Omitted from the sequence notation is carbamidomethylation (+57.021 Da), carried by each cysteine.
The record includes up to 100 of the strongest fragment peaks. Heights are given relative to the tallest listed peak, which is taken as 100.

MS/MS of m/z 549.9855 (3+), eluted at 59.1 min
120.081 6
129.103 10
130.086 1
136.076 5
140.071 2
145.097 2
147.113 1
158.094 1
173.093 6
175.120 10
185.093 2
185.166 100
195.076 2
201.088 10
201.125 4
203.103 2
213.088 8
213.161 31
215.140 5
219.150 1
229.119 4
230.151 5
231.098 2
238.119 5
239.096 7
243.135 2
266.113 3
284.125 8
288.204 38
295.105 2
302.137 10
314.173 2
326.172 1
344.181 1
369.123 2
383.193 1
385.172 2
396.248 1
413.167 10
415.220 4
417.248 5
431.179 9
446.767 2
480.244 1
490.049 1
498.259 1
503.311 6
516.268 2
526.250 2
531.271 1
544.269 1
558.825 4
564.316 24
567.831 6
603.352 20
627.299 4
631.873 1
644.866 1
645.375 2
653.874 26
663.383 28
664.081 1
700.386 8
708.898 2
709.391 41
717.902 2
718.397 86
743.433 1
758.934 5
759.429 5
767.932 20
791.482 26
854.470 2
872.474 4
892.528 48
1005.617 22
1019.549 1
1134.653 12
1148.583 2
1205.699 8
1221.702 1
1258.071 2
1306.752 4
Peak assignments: Imm-F (120.081), int(TA-CO) (145.097), y(1)-NH3 (158.094), int(TA) (173.093), y(1) (175.120), a(2) (185.166), int(AE) (201.088), int(VQ(+0.98)-CO) (201.125), int(Q(+0.98)T-CO) (203.103), int(Q(+0.98)T-H2O) (213.088), b(2) (213.161), int(LT) (215.140), int(VQ(+0.98)) (229.119), int(TK) (230.151), int(Q(+0.98)T) (231.098), int(EL) (243.135), int(Q(+0.98)TA-H2O) (284.125), y(2) (288.204), int(Q(+0.98)TA) (302.137), int(AEL) (314.173), int(ELT-H2O) (326.172), int(ELT) (344.181), y(6)++ (396.248), int(TAEL) (415.220), y(3) (417.248), int(Q(+0.98)TAE) (431.179), y(7)++ (446.767), y(8)++ (503.311), y(9)-H2O++ (558.825), y(4) (564.316), y(9)++ (567.831), y(10)++ (603.352), y(11)-H2O++ (644.866), y(5)-H2O (645.375), y(11)++ (653.874), y(5) (663.383), y(12)-H2O++ (709.391), y(12)++ (718.397), y(13)-H2O++ (758.934), y(13)-H2O++ isotope (759.429), y(13)++ (767.932), y(6) (791.482), y(7) (892.528), y(8) (1005.617), y(9) (1134.653), y(10) (1205.699), y(11) (1306.752)
Best candidate: LVQ(+0.98)TAELTKVFEIR [0.99]
Modified residues: deamidation on Q3; Chemical formula: C75H126N18O23; Explained intensity: 87%; Observed mass: 1646.935 Da; Order not shown by the fragments: none

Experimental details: Sample from Homo sapiens. For digestion, trypsin was used. The technique used to fragment the peptides was HCD.